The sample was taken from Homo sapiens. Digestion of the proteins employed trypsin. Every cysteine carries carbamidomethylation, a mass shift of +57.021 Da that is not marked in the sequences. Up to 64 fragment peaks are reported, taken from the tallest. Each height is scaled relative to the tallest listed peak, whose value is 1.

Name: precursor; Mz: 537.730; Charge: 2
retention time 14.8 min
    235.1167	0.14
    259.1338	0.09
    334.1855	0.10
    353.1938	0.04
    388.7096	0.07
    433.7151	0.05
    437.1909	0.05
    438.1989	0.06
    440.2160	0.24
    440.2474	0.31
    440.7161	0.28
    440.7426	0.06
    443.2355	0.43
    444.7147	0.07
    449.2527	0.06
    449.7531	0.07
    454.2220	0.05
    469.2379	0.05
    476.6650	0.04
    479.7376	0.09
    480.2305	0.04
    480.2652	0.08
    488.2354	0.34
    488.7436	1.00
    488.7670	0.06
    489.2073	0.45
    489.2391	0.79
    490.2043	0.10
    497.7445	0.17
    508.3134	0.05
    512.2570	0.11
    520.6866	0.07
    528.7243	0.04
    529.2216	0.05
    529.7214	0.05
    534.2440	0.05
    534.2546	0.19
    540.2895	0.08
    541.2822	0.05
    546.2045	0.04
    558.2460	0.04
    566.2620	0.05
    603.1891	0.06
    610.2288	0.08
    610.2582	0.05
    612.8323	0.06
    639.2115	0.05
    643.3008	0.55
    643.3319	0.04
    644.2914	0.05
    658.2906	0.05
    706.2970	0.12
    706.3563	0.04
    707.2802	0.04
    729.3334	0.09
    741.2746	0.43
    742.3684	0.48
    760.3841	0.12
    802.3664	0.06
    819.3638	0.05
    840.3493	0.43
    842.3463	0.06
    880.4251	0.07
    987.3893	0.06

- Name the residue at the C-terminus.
  Arginine [R].

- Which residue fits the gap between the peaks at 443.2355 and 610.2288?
  Peak-to-peak difference 166.9933; matches serine (S) with phosphorylation, residue mass 166.9984.

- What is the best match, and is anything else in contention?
  PHVMS[Phospho]PGNR
Reliability: very strong, 99%

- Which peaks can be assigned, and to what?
  y4: 443.2355
y5: 610.2288
y6: 741.2746
y7: 840.3493
y8^2: 489.2073
b2: 235.1167
b3: 334.1855
y5-H3PO4: 512.2570
y6-H3PO4: 643.3008
y7-H3PO4: 742.3684
y8-H3PO4^2: 440.2160
b5-H3PO4: 534.2440
b8-H3PO4: 802.3664
p-H3PO4^2: 488.7436
p-H2O^2: 528.7243
p-NH3^2: 529.2216
p-NH3^2 iso1: 529.7214

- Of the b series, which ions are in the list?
  b2 and b3.

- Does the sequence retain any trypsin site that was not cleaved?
  Zero.